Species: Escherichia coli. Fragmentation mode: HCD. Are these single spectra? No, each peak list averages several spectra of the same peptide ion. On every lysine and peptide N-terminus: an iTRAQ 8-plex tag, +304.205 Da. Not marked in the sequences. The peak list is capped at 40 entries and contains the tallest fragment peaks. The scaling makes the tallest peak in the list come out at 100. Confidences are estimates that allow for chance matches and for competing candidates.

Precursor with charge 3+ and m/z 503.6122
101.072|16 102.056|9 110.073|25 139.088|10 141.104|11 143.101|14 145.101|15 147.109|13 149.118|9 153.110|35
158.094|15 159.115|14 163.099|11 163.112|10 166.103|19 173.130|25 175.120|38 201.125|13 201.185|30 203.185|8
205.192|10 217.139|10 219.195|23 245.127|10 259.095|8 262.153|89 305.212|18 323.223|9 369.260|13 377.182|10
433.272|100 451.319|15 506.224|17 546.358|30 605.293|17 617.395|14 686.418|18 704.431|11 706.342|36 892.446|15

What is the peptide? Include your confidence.
QLASVTVEDSR - secure, 99%

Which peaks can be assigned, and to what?
433.272: b1 | 262.153: y2 | 175.120: y1 | 706.342: y6 | 546.358: b2 | 173.130: int(VT-CO) | 305.212: tag ion | 686.418: b4-H2O | 506.224: y4 | 605.293: y5 | 101.072: Imm-Q | 892.446: y8 | 158.094: y1-NH3 | 617.395: b3 | 201.125: int(VT) | 704.431: b4 | 245.127: y2-NH3 | 377.182: y3 | 102.056: Imm-E

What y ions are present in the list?
y1, y2, y3, y4, y5, y6 and y8.